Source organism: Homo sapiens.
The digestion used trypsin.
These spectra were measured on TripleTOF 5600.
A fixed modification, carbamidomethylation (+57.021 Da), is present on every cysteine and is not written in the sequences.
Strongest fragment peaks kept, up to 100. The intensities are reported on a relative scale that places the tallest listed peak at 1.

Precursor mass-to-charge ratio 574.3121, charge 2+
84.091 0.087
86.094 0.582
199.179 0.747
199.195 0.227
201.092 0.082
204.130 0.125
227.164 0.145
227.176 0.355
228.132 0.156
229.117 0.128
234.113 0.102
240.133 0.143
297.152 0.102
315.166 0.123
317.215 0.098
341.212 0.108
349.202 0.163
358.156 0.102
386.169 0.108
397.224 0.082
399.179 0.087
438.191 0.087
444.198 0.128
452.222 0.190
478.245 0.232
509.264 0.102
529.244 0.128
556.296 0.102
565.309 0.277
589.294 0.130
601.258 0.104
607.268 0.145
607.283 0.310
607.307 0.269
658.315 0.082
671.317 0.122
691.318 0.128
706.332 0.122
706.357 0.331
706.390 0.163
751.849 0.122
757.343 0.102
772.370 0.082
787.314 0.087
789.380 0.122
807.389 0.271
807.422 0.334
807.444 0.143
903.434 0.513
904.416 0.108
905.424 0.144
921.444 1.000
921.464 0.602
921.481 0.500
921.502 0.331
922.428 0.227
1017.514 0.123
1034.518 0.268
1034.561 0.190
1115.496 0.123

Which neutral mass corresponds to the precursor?
First m/z − 1.00728, then × 2: 1146.610 Da.

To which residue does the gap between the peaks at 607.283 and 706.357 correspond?
The residue matching the gap of 99.074 is valine (V), residue mass 99.068.

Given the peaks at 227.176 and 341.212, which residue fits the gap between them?
The gap equals 114.036 and corresponds to asparagine (N), which has a residue mass of 114.043.

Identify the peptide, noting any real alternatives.
LLNTVEETTK
Estimated probability: 99%

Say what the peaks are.
imm. L/I = 86.094, a2 = 199.179, b2 = 227.176, internal LN = 228.132, internal VE = 229.117, b3 = 341.212, y3 = 349.202, internal VEE = 358.156, y8-H2O 2+ = 452.222, y4 = 478.245, y9-NH3 2+ = 509.264, precursor-H2O 2+ = 565.309, y5 = 607.283, y6 = 706.357, y7-H2O = 789.380, y7 = 807.389, y8-H2O = 903.434, y8-NH3 = 904.416, y8 = 921.444, y9-NH3 = 1017.514, y9 = 1034.518

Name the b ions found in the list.
b2 and b3.

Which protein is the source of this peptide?
Kinesin-like protein KIF11 (KIF11, P52732), residues 499 to 508.

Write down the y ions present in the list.
y3, y4, y5, y6, y7, y8 and y9.

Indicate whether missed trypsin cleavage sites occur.
No site was missed.